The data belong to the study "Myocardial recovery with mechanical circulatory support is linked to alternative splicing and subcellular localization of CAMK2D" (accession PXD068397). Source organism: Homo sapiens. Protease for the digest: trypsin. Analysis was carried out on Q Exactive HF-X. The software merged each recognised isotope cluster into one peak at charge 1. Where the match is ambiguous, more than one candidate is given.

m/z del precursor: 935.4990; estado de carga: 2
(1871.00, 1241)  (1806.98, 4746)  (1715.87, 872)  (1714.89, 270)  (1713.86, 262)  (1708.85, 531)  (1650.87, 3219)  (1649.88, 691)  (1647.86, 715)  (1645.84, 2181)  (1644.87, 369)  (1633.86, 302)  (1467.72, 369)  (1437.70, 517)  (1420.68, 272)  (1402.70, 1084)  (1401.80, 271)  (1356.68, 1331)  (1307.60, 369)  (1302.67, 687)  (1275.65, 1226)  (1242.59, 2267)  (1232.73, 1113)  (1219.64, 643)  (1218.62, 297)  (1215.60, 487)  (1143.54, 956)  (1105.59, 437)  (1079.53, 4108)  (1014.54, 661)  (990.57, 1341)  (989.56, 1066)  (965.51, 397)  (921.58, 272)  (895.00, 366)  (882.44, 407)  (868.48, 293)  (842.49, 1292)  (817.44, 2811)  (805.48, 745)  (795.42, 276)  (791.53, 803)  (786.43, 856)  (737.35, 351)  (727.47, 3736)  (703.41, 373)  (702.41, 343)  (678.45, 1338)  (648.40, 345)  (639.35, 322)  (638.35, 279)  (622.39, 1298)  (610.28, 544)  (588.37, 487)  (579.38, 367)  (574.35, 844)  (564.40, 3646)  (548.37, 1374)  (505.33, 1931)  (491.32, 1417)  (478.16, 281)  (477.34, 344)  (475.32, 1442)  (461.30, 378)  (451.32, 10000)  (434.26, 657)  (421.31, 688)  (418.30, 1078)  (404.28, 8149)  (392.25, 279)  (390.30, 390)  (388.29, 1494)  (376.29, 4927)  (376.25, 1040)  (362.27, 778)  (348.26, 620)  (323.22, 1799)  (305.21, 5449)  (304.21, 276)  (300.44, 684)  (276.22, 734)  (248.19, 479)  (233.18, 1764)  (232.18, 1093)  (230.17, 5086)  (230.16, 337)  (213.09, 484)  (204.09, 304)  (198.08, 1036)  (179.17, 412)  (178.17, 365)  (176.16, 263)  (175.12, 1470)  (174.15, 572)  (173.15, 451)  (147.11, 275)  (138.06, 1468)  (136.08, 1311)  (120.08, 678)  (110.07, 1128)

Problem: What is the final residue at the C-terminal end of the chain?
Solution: Lysine [K].

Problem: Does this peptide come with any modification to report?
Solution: Yes. On the peptide: a TMTpro tag on the N-terminus, oxidation on M3 and a TMTpro tag on K10.

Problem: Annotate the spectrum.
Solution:
ion	m/z
imm F	120.08
imm Y	136.08
intact tag	305.21
a1	376.29
b1	404.28
y1	451.32
a2	477.34
int TM(ox)ND	478.16
b2	505.33
y2	564.40
b3-CH4SO	588.37
b4-CH4SO	702.41
y3	727.47
b5-CH4SO	817.44
y4	842.49
y5	989.56
b7-CH4SO	1079.53
b7	1143.54
b8-CH4SO	1242.59

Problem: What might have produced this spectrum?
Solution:
* (tmtpro)-VTM(ox)NDFDYLK(tmtpro) - secure